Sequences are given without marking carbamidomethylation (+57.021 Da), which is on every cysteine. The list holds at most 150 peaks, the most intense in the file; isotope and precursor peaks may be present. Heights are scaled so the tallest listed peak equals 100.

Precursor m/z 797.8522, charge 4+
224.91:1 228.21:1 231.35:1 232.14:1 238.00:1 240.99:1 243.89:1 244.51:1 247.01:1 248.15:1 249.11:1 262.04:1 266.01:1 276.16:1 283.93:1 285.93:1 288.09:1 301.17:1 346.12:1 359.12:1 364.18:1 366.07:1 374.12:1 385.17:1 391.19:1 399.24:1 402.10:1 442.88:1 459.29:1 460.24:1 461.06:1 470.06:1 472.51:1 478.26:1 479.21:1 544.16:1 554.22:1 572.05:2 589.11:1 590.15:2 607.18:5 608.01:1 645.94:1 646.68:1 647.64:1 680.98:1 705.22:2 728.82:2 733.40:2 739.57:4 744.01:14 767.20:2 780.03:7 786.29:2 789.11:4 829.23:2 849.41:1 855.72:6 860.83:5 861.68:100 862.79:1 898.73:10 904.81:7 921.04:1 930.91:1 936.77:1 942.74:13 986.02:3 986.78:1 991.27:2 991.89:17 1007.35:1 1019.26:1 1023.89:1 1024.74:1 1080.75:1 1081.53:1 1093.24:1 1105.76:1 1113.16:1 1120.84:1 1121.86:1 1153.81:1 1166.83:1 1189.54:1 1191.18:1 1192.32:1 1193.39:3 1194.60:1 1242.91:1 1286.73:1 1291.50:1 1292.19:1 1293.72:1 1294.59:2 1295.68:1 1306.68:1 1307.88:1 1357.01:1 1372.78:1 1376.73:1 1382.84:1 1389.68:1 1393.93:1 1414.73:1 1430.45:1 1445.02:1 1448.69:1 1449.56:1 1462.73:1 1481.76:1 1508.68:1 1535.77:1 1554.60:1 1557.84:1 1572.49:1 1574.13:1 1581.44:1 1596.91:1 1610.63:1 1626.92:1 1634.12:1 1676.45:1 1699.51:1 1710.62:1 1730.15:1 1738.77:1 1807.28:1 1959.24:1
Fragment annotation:
* 861.68 = y23^3+
* 991.89 = y26^3+
* 744.01 = b7-NH3
* 942.74 = y25^3+
* 898.73 = y24-H2O^3+
* 904.81 = y24^3+
* 607.18 = b5
* 829.23 = y22^3+
* 590.15 = b5-NH3
* 767.20 = y20^3+
* 572.05 = y11^2+
* 786.29 = y14^2+
* 608.01 = b5 isotope
Peptide: SEFNEPGEDFTEVHQNWNAHSSASEHAK[+4.0251] (prob. 99%)
Mass error: -0.3 ppm
From protein: H/ACA ribonucleoprotein complex non-core subunit NAF1 (NAF1, Q96HR8)
Residues: 339-366
Taxon: Homo sapiens

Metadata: The sample comes from Homo sapiens. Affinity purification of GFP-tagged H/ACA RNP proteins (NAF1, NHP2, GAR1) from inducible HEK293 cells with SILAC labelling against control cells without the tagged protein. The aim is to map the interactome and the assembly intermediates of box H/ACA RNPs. Sample conditions: strain: Flp-In T-REx 293; material: cells; time: 3 h induction. Proteins were proteolysed with trypsin. Note that the instrument was LTQ Orbitrap Elite. Expect fragment mass errors of up to 0.5 m/z.